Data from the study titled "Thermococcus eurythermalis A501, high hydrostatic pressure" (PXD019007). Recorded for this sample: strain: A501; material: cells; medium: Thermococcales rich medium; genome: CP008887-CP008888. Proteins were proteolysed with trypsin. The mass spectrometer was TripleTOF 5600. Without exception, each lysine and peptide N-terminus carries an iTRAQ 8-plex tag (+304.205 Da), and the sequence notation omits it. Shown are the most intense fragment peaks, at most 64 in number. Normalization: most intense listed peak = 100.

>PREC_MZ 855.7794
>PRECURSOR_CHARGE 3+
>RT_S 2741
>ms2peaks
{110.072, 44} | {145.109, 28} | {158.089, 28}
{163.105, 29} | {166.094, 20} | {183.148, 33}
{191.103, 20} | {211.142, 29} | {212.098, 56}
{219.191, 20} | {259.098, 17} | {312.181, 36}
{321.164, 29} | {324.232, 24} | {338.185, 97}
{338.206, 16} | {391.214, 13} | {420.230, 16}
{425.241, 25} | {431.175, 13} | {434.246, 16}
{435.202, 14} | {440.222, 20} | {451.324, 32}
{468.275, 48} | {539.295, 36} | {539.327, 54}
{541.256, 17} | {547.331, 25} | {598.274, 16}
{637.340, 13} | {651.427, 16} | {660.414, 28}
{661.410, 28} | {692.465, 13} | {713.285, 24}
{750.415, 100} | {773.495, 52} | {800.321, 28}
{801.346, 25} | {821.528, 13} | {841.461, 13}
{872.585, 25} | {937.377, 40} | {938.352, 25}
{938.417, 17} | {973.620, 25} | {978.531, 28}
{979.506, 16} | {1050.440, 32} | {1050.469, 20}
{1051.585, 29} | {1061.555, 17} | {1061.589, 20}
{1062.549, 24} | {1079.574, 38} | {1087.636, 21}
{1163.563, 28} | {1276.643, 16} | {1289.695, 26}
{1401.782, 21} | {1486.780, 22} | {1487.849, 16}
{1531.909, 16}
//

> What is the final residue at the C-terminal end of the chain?
R = arginine.

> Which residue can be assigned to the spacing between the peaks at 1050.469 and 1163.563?
The distance between the peaks is 113.094, which fits the residue mass of leucine or isoleucine (L/I), 113.084.

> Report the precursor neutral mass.
2564.316 Da, calculated as (m/z − 1.00728) × 3.

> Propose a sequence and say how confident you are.
1) YAPNVETPLLIIHSMEDYR (99%)

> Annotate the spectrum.
338.19 (y(2)+ +YR), 713.29 (y(5)+ +MED), 800.32 (y(6)+ +S), 937.38 (y(7)+ +H), 1050.47 (y(8)+ +I), 1163.56 (y(9)+ +I), 1276.64 (y(10)+ +L), 1486.78 (y(12)+ +PL), 468.28 (b(1)+ +Y), 750.42 (b(4)+ +APN), 978.53 (b(6)+ +VE), 1079.57 (b(7)+ +T), 1289.70 (b(9)+ +PL), 158.09 (y(1)-NH3+), 321.16 (y(2)-NH3+), 435.20 (y(3)-H2O+), 1061.56 (b(7)-H2O+), 1062.55 (b(7)-NH3+), 1051.59 (a(7)+), 324.23 (PLL internal), 110.07 (imm H)